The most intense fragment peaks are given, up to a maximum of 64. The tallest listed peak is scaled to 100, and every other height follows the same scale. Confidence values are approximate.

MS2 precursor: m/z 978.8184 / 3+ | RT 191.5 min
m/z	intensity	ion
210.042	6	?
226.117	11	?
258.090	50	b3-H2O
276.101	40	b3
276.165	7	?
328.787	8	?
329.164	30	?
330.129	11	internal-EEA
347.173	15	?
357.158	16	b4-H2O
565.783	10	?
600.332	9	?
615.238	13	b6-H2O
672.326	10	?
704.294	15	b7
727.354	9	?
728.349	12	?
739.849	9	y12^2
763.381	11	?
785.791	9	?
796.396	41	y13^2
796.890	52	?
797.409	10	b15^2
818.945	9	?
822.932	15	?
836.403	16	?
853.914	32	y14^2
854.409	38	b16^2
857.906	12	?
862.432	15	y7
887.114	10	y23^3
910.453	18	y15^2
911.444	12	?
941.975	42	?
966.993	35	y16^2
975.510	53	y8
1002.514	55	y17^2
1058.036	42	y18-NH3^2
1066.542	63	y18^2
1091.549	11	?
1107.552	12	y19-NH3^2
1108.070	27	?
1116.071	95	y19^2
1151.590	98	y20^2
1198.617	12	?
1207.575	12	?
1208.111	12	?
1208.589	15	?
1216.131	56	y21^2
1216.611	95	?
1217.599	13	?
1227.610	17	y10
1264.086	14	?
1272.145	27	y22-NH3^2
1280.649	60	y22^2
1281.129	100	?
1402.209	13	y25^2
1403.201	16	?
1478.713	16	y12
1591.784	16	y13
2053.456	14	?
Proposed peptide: MGSVEEAVQALIDLHNHDLGENHHLR
Assignment confidence: 0.99
Not ruled out: none close
Mods: none | Formula: C124H196N40O41S | Calculated mass: 2933.4202 Da | Bond coverage: 17 of 25 | Observed mass: 2933.433 Da

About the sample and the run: Sample source (organism): Homo sapiens. Sample conditions: material: peripheral blood mononuclear cell nuclear extract; treatment: none (nuclear proteome); extract: nuclear extract, FASP digest; method: label-free, SAX fractionation; fraction: SAX pH 4. The fragments were produced by HCD.